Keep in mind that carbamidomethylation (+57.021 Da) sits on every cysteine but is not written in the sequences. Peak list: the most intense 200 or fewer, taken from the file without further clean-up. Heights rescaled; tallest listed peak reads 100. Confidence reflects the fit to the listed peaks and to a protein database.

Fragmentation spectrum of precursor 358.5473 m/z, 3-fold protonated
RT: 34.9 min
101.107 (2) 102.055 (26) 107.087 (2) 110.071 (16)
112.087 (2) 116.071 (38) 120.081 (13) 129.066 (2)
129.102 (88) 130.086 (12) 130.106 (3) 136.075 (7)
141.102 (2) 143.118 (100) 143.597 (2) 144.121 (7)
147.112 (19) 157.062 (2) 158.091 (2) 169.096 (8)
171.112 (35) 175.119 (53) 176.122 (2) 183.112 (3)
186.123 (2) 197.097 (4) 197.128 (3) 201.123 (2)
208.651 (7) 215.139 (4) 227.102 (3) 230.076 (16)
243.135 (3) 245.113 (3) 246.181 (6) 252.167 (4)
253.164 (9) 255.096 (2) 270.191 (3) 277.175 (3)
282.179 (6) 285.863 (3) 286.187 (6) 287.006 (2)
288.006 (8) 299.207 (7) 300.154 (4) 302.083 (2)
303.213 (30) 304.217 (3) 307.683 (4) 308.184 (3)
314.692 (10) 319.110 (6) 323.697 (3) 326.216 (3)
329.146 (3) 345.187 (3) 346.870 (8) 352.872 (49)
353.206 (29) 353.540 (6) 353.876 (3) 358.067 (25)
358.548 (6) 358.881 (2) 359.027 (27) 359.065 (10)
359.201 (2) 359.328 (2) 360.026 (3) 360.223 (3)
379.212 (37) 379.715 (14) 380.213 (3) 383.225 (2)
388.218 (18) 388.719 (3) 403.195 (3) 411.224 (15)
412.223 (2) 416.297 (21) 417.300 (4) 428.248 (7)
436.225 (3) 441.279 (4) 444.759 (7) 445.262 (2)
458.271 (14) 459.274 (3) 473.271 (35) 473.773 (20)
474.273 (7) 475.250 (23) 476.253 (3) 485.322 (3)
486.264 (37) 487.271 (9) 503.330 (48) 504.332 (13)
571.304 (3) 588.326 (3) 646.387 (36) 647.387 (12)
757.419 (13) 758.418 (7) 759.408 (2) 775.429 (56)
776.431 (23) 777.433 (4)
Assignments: 147.112: y1 +K, 246.181: y2 +V, 775.429: y8, 388.218: y8 2+, 473.271: y10 2+ +VA, 299.207: b3 +KVA, 757.419: b8, 379.212: b8 2+, 129.102: y1-H2O, 130.086: y1-NH3, 282.179: b3-NH3, 141.102: b3-H2O 2+, 101.107: a1, 352.872: prec-NH3 3+, 358.548: prec 3+, 130.106: y1-H2O isotope, 353.206: prec-NH3 3+ isotope, 353.540: prec-NH3 3+ 2nd isotope, 353.876: prec-NH3 3+ 3rd isotope, 358.881: prec 3+ isotope, 379.715: b8 2+ isotope, 380.213: b8 2+ 2nd isotope, 388.719: y8 2+ isotope, 473.773: y10 2+ isotope, 474.273: y10 2+ 2nd isotope, 758.418: b8 isotope, 776.431: y8 isotope, 777.433: y8 2nd isotope
Ranking: {"KVASNVASAVK": "85%", "another sequence or form": "15%"}
Modified residues: none
Elemental formula: C46H84N14O15
Monoisotopic mass: 1072.6241 Da
Precursor mass error: -3.7 ppm
Intensity explained: 36%
Bonds covered: 5 of 10
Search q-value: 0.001
Measured neutral mass: 1072.620 Da
Residues the ladder does not order: V2-A3, S4-S8

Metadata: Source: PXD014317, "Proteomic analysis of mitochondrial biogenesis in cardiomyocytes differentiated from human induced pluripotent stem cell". Species listed for the study: Homo sapiens and Mus musculus. Recorded for this sample: material: heart; time: adult (90 days); extract: mitochondria-enriched protein extract. Proteolysis: trypsin. Mass spectrometer used: Q Exactive.